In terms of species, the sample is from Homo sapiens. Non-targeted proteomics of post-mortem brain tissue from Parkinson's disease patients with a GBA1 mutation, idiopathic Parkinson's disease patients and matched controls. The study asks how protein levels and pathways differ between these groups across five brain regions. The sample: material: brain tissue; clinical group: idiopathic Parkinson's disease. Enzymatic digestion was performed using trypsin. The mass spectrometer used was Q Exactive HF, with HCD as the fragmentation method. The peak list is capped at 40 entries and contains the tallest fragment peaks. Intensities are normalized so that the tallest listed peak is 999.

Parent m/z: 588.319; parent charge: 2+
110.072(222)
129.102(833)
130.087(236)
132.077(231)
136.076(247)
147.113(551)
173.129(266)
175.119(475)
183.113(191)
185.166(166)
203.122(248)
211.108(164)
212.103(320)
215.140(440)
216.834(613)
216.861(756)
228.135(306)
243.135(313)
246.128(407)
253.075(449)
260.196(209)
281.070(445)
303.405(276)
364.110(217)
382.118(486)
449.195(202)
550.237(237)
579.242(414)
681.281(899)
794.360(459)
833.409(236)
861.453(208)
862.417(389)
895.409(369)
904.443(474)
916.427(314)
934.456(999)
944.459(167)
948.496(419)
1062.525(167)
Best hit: LNSSTEANVIK, probability 99%
Formula: C49H86N14O19
Matched intensity: 23%
Backbone bonds with an ion: 5 of 10
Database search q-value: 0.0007
Protein: Nuclear receptor coactivator 7 (NCOA7, Q8NI08)
Organism: Homo sapiens
Order not shown by the fragments: S4-V9
Marked peaks:
147.11  y1
260.20  y2
861.45  y8
948.50  y9
1062.53  y10
228.14  b2
916.43  b9
129.10  y1-H2O
130.09  y1-NH3
211.11  b2-NH3